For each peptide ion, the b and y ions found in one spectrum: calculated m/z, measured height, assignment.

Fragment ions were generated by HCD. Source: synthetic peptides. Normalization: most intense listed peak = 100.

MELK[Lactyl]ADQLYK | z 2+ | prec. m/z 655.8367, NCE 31
```
(147.113, 41) = y1+,
(261.090, 100) = b2+,
(310.176, 31) = y2+,
(323.167, 3) = b5++,
(374.174, 11) = b3+,
(380.681, 1) = b6++,
(423.260, 5) = y3+,
(469.253, 3) = y7++,
(501.252, 6) = b8++,
(525.795, 13) = y8++,
(551.319, 11) = y4+,
(574.291, 2) = b4+,
(645.328, 1) = b5+,
(666.346, 19) = y5+,
(737.383, 72) = y6+,
(888.413, 1) = b7+,
(937.499, 42) = y7+,
(1050.583, 50) = y8+,
(1179.626, 11) = y9+
```

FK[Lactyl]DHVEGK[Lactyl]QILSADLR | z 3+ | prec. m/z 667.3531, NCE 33
```
(175.119, 15) = y1+,
(288.203, 94) = y2+,
(348.192, 4) = b2+,
(403.230, 6) = y3+,
(443.209, 1) = b7++,
(463.219, 4) = b3+,
(474.267, 13) = y4+,
(543.267, 21) = b8++,
(561.299, 77) = y5+,
(600.278, 12) = b4+,
(607.296, 16) = b9++,
(663.838, 2) = b10++,
(674.383, 100) = y6+,
(699.346, 18) = b5+,
(787.467, 42) = y7+,
(799.415, 2) = b13++,
(828.389, 20) = b6+,
(885.410, 16) = b7+,
(913.470, 3) = b15++,
(915.526, 20) = y8+,
(1085.526, 34) = b8+,
(1172.663, 2) = y10+,
(1213.585, 34) = b9+,
(1326.669, 5) = b10+
```

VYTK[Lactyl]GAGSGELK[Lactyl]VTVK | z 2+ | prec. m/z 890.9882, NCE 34
```
(147.113, 82) = y1+,
(246.181, 23) = y2+,
(263.139, 84) = b2+,
(347.229, 78) = y3+,
(364.187, 19) = b3+,
(446.297, 53) = y4+,
(447.222, 30) = b9++,
(646.413, 27) = y5+,
(759.497, 23) = y6+,
(945.562, 19) = y8+,
(1032.594, 24) = y9+,
(1089.615, 52) = y10+,
(1135.563, 19) = b11+,
(1160.652, 22) = y11+,
(1217.674, 100) = y12+
```

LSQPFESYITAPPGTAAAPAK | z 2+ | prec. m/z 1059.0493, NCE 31
```
(147.113, 42) = y1+,
(201.123, 9) = b2+,
(218.150, 28) = y2+,
(315.203, 46) = y3+,
(329.182, 8) = b3+,
(386.240, 25) = y4+,
(457.277, 16) = y5+,
(528.314, 7) = y6+,
(573.303, 2) = b5+,
(702.346, 8) = b6+,
(783.436, 13) = y9+,
(880.489, 100) = y10+,
(951.526, 13) = y11+,
(1052.573, 18) = y12+,
(1165.658, 13) = y13+,
(1788.917, 4) = y18+
```

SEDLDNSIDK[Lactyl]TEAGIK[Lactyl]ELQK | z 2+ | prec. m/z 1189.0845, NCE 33
```
(147.113, 15) = y1+,
(217.082, 33) = b2+,
(275.171, 17) = y2+,
(332.109, 96) = b3+,
(388.255, 33) = y3+,
(445.193, 13) = b4+,
(517.298, 54) = y4+,
(560.220, 25) = b5+,
(717.414, 84) = y5+,
(761.295, 17) = b7+,
(830.498, 13) = y6+,
(887.520, 57) = y7+,
(958.557, 50) = y8+,
(1087.599, 45) = y9+,
(1188.647, 100) = y10+,
(1388.763, 41) = y11+,
(1503.790, 67) = y12+,
(1616.874, 16) = y13+,
(1703.906, 14) = y14+
```

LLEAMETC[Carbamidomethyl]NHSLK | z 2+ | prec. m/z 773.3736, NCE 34
```
(147.113, 37) = y1+,
(227.175, 100) = b2+,
(260.197, 18) = y2+,
(347.229, 31) = y3+,
(356.218, 44) = b3+,
(427.255, 30) = b4+,
(430.208, 8) = y7++,
(484.288, 18) = y4+,
(560.250, 6) = y9++,
(595.768, 15) = y10++,
(598.331, 10) = y5+,
(660.290, 11) = y11++,
(758.361, 30) = y6+,
(859.409, 45) = y7+,
(988.452, 50) = y8+,
(1119.492, 49) = y9+,
(1190.529, 54) = y10+,
(1319.572, 48) = y11+
```

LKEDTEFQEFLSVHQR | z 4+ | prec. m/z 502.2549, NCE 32
```
(175.119, 29) = y1+,
(220.622, 7) = y3++,
(242.186, 7) = b2+,
(247.145, 6) = y6+++,
(270.156, 8) = y4++,
(294.155, 4) = b5++,
(303.178, 30) = y2+,
(313.672, 14) = y5++,
(358.677, 6) = b6++,
(370.214, 33) = y6++,
(430.891, 3) = y10+++,
(432.211, 6) = b7++,
(440.236, 74) = y3+,
(443.748, 22) = y7++,
(486.256, 7) = b4+,
(496.240, 2) = b8++,
(508.270, 23) = y8++,
(539.305, 28) = y4+,
(572.299, 14) = y9++,
(587.304, 8) = b5+,
(626.337, 100) = y5+,
(645.833, 10) = y10++,
(690.838, 3) = b11++,
(716.346, 33) = b6+,
(739.421, 37) = y6+,
(818.392, 3) = y13++,
(863.415, 9) = b7+,
(886.489, 18) = y7+,
(1015.532, 6) = y8+,
(1120.516, 1) = b9+
```

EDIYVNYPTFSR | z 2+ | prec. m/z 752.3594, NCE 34
```
(175.119, 100) = y1+,
(245.077, 57) = b2+,
(358.161, 21) = b3+,
(607.320, 52) = y5+,
(770.383, 27) = y6+,
(884.426, 65) = y7+,
(983.495, 38) = y8+,
(1146.558, 28) = y9+
```

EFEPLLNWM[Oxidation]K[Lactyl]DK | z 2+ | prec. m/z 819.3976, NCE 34
```
(147.113, 85) = y1+,
(262.140, 15) = y2+,
(277.118, 69) = b2+,
(406.161, 12) = b3+,
(462.256, 64) = y3+,
(609.291, 63) = y4+,
(616.821, 39) = y9++,
(795.371, 64) = y5+,
(909.413, 81) = y6+,
(1022.498, 88) = y7+,
(1135.582, 31) = y8+,
(1232.634, 100) = y9+
```

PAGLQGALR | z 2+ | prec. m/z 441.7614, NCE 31
```
(169.097, 43) = b2+,
(175.119, 24) = y1+,
(226.119, 33) = b3+,
(272.664, 1) = y5++,
(288.203, 5) = y2+,
(339.203, 9) = b4+,
(357.716, 1) = y7++,
(359.240, 2) = y3+,
(416.262, 29) = y4+,
(467.261, 2) = b5+,
(524.283, 1) = b6+,
(544.320, 41) = y5+,
(595.320, 2) = b7+,
(657.404, 8) = y6+,
(708.404, 1) = b8+,
(714.426, 100) = y7+,
(785.463, 86) = y8+
```